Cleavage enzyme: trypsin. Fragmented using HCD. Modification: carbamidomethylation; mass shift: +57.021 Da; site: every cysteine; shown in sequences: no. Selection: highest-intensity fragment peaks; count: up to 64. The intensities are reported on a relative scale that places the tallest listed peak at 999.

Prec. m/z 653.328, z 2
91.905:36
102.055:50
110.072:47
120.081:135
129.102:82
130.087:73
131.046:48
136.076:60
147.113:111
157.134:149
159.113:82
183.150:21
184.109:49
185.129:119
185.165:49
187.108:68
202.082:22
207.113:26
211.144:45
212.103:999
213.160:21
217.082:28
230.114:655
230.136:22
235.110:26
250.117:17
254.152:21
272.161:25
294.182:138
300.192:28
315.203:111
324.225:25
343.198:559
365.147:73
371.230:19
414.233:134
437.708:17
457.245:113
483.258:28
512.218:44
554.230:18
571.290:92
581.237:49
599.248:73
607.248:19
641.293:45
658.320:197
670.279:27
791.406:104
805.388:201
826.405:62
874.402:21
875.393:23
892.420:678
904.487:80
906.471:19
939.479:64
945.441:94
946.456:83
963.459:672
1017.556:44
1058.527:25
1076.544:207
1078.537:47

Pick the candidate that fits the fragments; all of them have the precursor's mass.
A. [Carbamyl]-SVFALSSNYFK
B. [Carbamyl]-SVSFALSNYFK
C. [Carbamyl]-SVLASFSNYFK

Answer: C
Ion types: b and y; matched: 8 for A, 8 for B and 13 for C.

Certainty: very strong, 99%
Marked peaks:
212.103: b_2-18
892.420: y_7
963.459: y_8
230.114: b_2
343.198: b_3
1076.544: y_9
805.388: y_6
658.320: y_5
157.134: int(LA-28)
294.182: y_2
120.081: F immonium
414.233: b_4
185.129: int(LA)
457.245: y_3
147.113: y_1
315.203: a_3
945.441: y_8-18
571.290: y_4
129.102: y_1-18
130.087: y_1-17
365.147: int(SNY)
136.076: Y immonium
185.165: int(VL-28)
131.046: b_1
641.293: y_5-17
512.218: int(FSNY)
483.258: b_5-18
207.113: int(SF-28)
235.110: int(SF)
272.161: int(LAS)
1058.527: y_9-18
875.393: y_7-17
202.082: int(SN)
874.402: y_7-18
254.152: int(LAS-18)
213.160: int(VL)
371.230: int(VLAS)
437.708: y_7-18^2